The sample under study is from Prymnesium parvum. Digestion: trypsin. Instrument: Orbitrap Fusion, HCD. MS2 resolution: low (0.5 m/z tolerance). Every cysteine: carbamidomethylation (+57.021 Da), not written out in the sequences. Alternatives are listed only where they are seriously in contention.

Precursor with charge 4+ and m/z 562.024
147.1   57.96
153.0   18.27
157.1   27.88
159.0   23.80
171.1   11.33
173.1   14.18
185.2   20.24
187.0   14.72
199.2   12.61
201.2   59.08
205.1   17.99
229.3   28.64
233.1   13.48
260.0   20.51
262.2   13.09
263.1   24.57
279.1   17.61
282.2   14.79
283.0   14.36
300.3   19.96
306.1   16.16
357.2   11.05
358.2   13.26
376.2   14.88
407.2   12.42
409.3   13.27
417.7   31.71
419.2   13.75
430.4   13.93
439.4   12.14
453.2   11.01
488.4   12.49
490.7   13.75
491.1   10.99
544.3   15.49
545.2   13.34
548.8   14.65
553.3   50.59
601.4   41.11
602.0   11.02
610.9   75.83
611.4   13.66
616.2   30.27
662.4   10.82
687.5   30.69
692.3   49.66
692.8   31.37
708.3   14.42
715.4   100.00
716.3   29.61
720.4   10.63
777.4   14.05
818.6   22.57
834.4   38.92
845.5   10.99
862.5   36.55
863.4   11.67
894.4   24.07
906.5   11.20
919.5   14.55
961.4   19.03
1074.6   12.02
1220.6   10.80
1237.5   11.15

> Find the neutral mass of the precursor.
2244.067 Da, from (m/z − 1.00728) × 4.

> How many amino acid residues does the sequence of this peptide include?
The peptide has 18 residues.

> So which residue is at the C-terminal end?
Lysine, symbol K.

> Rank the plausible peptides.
{"VTREDNFYDAEQVRDFLK": "99%"}

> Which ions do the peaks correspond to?
y1	147.1
a2	173.1
b2	201.2
b3	357.2
b6(2+)	358.2
y3	407.2
y7(2+)	453.2
y9-H2O(2+)	544.3
y9(2+)	553.3
b5	601.4
y10-H2O(2+)	602.0
y10(2+)	610.9
y11(2+)	692.3
b6	715.4
b6 13C	716.3
y6	777.4
b7 or b14(2+)	862.5
y10	1220.6

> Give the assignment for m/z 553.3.
Identity of m/z 553.3: y9(2+) - the last 9 residues (AEQVRDFLK), charge 2+.

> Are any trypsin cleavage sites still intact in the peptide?
missed=2; after R3 and R14.

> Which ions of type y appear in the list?
y1, y3, y6, y7, y9, y10 and y11.

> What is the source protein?
Clathrin heavy chain (AB1Y20_005212, A0AB34J4Q6), residues 148 to 165.